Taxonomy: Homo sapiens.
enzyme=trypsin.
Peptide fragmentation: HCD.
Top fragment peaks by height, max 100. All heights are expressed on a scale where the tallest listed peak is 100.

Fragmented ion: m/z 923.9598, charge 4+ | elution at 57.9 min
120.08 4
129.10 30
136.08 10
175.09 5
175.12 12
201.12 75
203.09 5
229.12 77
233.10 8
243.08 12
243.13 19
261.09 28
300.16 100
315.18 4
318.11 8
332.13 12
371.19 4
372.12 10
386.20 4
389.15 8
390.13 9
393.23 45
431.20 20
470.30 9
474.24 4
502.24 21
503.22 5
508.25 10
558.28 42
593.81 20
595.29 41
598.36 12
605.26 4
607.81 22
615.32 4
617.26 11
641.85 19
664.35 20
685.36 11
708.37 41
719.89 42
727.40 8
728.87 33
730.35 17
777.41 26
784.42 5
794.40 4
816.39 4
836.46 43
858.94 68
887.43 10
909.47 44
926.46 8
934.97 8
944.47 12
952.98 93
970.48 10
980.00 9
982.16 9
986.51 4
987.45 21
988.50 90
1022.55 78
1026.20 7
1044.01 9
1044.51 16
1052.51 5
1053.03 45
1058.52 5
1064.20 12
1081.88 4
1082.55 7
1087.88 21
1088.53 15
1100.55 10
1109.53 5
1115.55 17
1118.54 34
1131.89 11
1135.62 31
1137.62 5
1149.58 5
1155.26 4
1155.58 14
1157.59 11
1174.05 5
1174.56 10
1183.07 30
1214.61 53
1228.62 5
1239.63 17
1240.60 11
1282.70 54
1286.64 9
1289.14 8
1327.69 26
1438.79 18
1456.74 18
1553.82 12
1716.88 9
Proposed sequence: DLAMADLEQKVLEMEASTYDGVFIWKISDFAR picked at isotope +1, strong, 90%
Molecular formula: C166H255N39O52S2
Explained intensity: 85%
Protein: TNF receptor-associated factor 2 (TRAF2, Q12933)
Taxon: Homo sapiens
Labelled peaks: 120.08 = imm(F); 136.08 = imm(Y); 175.09 = AM-CO internal; 175.12 = y1+; 201.12 = a2+; 203.09 = AM internal; 229.12 = b2+; 233.10 = EM-CO internal; 243.08 = EM-H2O internal; 243.13 = LE internal; 261.09 = EM internal; 300.16 = b3+; 315.18 = WK internal; 318.11 = MAD internal; 332.13 = MEA internal; 371.19 = LEQ internal; 372.12 = EME-H2O internal; 386.20 = EQK internal; 389.15 = AMAD internal; 390.13 = EME internal; 393.23 = y3+; 431.20 = b4+; 470.30 = KVLE internal; 474.24 = a5+; 502.24 = b5+; 508.25 = y4+; 558.28 = b10++; 595.29 = y5+; 607.81 = b11++; 617.26 = b6+; 641.85 = y10++; 664.35 = b12++; 708.37 = y6+; 719.89 = y12++; 728.87 = b13++; 730.35 = b7+; 777.41 = y13++; 794.40 = b14++; 836.46 = y7+; 858.94 = y14++; 909.47 = y15++; 944.47 = y16-NH3++; 952.98 = y16++; 980.00 = y17-NH3++; 987.45 = b9+; 988.50 = y17++; 1022.55 = y8+; 1044.01 = y18-H2O++; 1044.51 = y18-NH3++; 1053.03 = y18++; 1064.20 = y27+++; 1087.88 = y28+++; 1109.53 = y19-H2O++; 1115.55 = b10+; 1118.54 = y19++; 1135.62 = y9+; 1174.05 = y20-H2O++; 1174.56 = y20-NH3++; 1183.07 = y20++; 1214.61 = b11+; 1282.70 = y10+; 1289.14 = y22++; 1327.69 = b12+; 1438.79 = y12+; 1456.74 = b13+; 1553.82 = y13+; 1716.88 = y14+